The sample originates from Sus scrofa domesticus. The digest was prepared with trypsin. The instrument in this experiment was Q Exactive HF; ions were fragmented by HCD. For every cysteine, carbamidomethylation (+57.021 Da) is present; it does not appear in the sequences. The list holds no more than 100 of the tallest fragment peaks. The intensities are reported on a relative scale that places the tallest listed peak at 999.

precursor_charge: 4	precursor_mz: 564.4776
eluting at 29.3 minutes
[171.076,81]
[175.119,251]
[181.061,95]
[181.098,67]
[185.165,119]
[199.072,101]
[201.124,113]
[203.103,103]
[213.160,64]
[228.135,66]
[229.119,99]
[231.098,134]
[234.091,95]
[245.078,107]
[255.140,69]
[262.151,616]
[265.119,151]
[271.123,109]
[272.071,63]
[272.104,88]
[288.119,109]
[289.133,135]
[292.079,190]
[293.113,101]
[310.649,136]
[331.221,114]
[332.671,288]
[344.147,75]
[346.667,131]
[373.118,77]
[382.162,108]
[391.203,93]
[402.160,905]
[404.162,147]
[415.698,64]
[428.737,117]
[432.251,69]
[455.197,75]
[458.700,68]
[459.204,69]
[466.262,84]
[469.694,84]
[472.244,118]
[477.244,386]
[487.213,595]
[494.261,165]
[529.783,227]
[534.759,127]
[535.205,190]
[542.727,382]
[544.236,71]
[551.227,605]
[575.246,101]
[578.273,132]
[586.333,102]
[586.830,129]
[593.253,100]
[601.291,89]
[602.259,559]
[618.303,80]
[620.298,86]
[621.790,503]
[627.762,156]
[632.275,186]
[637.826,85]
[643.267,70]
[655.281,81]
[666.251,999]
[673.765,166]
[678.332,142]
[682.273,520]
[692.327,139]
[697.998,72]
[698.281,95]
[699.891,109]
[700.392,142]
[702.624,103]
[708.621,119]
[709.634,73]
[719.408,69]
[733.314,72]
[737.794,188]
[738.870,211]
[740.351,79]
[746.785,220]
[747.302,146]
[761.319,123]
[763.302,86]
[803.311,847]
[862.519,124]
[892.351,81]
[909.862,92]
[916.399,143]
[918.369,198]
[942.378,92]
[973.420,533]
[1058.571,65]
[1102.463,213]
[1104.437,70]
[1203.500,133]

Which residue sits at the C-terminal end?
R, arginine.

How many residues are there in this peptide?
18 residues in total.

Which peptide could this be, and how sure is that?
1. MCKDLDECTEGLHDCESR (secure)

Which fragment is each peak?
666.251 [y5], 402.160 [y6^2+], 803.311 [y6], 262.151 [y2], 551.227 [y4], 487.213 [y8^2+], 602.259 [y10^2+], 973.420 [y8], 682.273 [y11^2+], 542.727 [y9-18^2+], 175.119 [y1], 746.785 [y12^2+], 1102.463 [y9], 918.369 [y15^2+], 535.205 [b4], 292.079 [b2], 737.794 [y12-18^2+], 673.765 [y11-17^2+], 404.162 [int CKD], 916.399 [y7], 289.133 [int CK], 231.098 [int TE], 1203.500 [y10], 708.621 [y17^3+], 472.244 [int KDLD], 201.124 [int DL-28], 288.119 [int TEG], 382.162 [b6^2+], 245.078 [int DE], 203.103 [int TE-28], 593.253 [y10-18^2+], 229.119 [int DL], 909.862 [y15-17^2+], 763.302 [b6], 655.281 [y16^3+], 892.351 [b7], 344.147 [int DLD], 459.204 [y7^2+ M+1], 458.700 [y7^2+]

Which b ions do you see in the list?
b2, b4, b6 and b7.